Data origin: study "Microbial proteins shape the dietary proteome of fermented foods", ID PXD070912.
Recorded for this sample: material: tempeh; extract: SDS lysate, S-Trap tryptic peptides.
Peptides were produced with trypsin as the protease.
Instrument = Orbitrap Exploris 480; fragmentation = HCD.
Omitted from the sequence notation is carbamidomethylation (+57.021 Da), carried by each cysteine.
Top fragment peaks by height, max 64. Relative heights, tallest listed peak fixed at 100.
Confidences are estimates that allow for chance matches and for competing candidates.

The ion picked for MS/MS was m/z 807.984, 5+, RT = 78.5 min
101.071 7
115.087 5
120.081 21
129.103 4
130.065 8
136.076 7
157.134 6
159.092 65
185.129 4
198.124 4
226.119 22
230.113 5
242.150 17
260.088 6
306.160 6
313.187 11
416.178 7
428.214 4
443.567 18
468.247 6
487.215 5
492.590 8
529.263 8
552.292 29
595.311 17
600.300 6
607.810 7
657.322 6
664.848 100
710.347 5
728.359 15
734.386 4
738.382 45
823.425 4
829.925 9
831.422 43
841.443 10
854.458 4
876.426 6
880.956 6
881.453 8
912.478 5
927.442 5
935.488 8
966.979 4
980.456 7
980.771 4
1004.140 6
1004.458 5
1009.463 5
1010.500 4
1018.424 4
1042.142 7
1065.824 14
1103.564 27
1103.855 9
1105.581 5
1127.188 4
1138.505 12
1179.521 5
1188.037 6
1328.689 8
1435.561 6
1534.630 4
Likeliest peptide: GAIADTQAIADACSSGHVAGYSGDVWFPQPAPKDHPWR
Probability correct: 99%
Modifications: only the fixed ones
Monoisotopic mass: 4034.8758 Da
Cleavages seen: 17 of 37
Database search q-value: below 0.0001
Residues whose order the peaks leave open: G1-I3, D11-Y21, G23-D24, P28-Q29, P30-A31, P32-D34, H35-R38
Ions assigned: {"595.311": "y4", "935.488": "y7", "468.247": "y7^2", "552.292": "y9^2", "1328.689": "y11", "664.848": "y11^2", "443.567": "y11^3", "738.382": "y12^2", "492.590": "y12^3", "831.422": "y13^2", "880.956": "y14^2", "966.979": "y16^2", "1010.500": "y17^2", "1042.142": "y28^3", "1065.824": "y29^3", "1127.188": "y31^3", "242.150": "b3", "313.187": "b4", "428.214": "b5", "529.263": "b6", "657.322": "b7", "728.359": "b8", "841.443": "b9", "912.478": "b10", "1138.505": "b24^2", "1188.037": "b25^2", "607.810": "y10-NH3^2", "823.425": "b9-H2O", "1179.521": "b25-NH3^2", "101.071": "a2", "157.134": "internal-AI-CO", "185.129": "internal-AI", "198.124": "internal-PQ-CO", "226.119": "internal-PQ", "230.113": "internal-TQ", "260.088": "internal-SGD", "416.178": "internal-ADTQ", "120.081": "imm(F)", "136.076": "imm(Y)", "159.092": "imm(W)", "881.453": "y14^2 13C"}